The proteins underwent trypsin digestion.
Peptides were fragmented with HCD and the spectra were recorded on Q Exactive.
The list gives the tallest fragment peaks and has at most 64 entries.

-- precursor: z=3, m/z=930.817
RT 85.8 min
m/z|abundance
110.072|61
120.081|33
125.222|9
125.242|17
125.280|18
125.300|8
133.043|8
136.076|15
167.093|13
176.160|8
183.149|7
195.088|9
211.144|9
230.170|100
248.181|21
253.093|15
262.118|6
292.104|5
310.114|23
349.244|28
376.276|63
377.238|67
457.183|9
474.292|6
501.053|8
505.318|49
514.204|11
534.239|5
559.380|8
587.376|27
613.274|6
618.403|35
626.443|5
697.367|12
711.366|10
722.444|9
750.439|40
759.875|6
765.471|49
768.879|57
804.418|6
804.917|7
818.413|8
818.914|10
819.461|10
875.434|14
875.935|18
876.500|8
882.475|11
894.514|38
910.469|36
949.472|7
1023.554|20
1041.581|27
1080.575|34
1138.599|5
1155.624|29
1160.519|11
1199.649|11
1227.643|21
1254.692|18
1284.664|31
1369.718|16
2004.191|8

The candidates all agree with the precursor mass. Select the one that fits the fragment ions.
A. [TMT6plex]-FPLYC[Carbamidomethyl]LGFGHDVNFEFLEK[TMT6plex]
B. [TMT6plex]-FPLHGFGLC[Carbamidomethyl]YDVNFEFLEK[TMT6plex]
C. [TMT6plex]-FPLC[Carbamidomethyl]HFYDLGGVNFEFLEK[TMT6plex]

Select A ([TMT6plex]-FPLYC[Carbamidomethyl]LGFGHDVNFEFLEK[TMT6plex]). Matching b and y ions: 22 for A, 16 for B and 14 for C.

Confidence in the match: high
Labelled peaks: 376.276 y1 +K[TMT6plex], 505.318 y2 +E, 618.403 y3 +L, 765.471 y4 +F, 894.514 y5 +E, 1041.581 y6 +F, 1155.624 y7 +N, 1254.692 y8 +V, 1369.718 y9 +D, 377.238 b1 +[TMT6plex]-F, 474.292 b2 +P, 587.376 b3 +L, 750.439 b4 +Y, 910.469 b5 +C[Carbamidomethyl], 1023.554 b6 +L, 1080.575 b7 +G, 1227.643 b8 +F, 1284.664 b9 +G, 711.366 b10 2+ +H, 768.879 b11 2+ +D, 818.413 b12 2+ +V, 875.434 b13 2+ +N, 876.500 y5-H2O, 1138.599 y7-NH3, 875.935 y13-NH3 2+, 759.875 b11-H2O 2+, 349.244 a1, 559.380 a3, 722.444 a4, 882.475 a5, 1199.649 a8, 167.093 GH-CO internal, 183.149 PL-CO internal, 195.088 GH internal, 211.144 PL internal, 253.093 HD internal, 262.118 NF internal, 310.114 GHD internal, 457.183 FGHD internal, 534.239 PLYC[Carbamidomethyl] internal, 110.072 H immonium, 120.081 F immonium, 133.043 C(cam) immonium, 136.076 Y immonium, 230.170 whole tag, 818.914 b12 2+ iso1